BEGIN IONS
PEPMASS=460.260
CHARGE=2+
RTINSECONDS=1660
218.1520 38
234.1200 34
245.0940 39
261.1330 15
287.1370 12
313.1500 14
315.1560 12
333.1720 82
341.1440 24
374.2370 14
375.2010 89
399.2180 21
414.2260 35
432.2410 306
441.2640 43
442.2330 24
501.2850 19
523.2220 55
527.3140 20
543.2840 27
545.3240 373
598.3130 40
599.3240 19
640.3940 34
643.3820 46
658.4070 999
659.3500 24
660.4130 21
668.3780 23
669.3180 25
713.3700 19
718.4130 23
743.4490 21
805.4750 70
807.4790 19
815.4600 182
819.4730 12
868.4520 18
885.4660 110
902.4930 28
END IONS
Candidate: NFLIVDAK 99%
PTMs: none; Elemental formula: C43H70N10O12; Calculated mass: 918.5175 Da; Explained intensity: 70%; Bonds covered: 5 of 7; Source protein: V-type proton ATPase subunit F (PDIGIT_LOCUS10569, A0A9W4UMN4); Protein positions: 43-50; Organism: Periconia digitata; Observed mass: 918.505 Da; Residues the ladder does not order: D6-K8
Peak identities:
* 234.1200 = a2
* 333.1720 = y3
* 374.2370 = int. FLI
* 375.2010 = b3
* 399.2180 = int. IVDA
* 414.2260 = y4-H2O
* 432.2410 = y4
* 441.2640 = int. LIVD
* 527.3140 = y5-H2O
* 545.3240 = y5
* 640.3940 = y6-H2O
* 658.4070 = y6
* 805.4750 = y7

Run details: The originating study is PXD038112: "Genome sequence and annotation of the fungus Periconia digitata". Sample origin: Periconia digitata. Recorded for this sample: strain: Y3 (CNCM I-4278); material: mycelium. Enzymatic digestion was performed using trypsin. Run on timsTOF Pro.